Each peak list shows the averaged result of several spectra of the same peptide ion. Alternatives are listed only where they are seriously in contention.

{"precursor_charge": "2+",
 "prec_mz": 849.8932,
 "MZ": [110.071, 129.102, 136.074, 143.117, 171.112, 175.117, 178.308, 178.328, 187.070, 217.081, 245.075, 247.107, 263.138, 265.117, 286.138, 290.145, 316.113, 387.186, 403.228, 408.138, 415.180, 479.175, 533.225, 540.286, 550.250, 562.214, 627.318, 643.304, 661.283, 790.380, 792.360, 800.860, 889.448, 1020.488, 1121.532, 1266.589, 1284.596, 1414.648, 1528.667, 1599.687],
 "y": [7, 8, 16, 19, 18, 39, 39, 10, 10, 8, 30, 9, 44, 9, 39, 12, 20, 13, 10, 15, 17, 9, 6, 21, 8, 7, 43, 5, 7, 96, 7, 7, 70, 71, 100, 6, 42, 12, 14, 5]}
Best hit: VADEYTMVYSHIDR, confident
Modifications: none; Protein: 4-deoxy-L-threo-5-hexosulose-uronate ketol-isomerase (kduI, Q46938); Location: 31-44; Order taken from the database: V1-A2
Labelled peaks: 110.071 imm(H) | 136.074 imm(Y) | 143.117 a2 | 171.112 b2 | 175.117 y1 | 187.070 internal AD | 217.081 internal DE-CO | 245.075 internal DE | 247.107 internal YT-H2O | 263.138 internal VY | 265.117 internal YT | 286.138 b3 | 290.145 y2 | 316.113 internal ADE | 387.186 a4 | 403.228 y3 | 408.138 internal DEY | 415.180 b4 | 479.175 internal ADEY | 540.286 y4 | 627.318 y5 | 661.283 b6-H2O | 790.380 y6 | 889.448 y7 | 1020.488 y8 | 1121.532 y9 | 1266.589 y10-H2O | 1284.596 y10 | 1528.667 y12

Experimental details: Sampled organism(s): Escherichia coli. The technique used to fragment the peptides was HCD.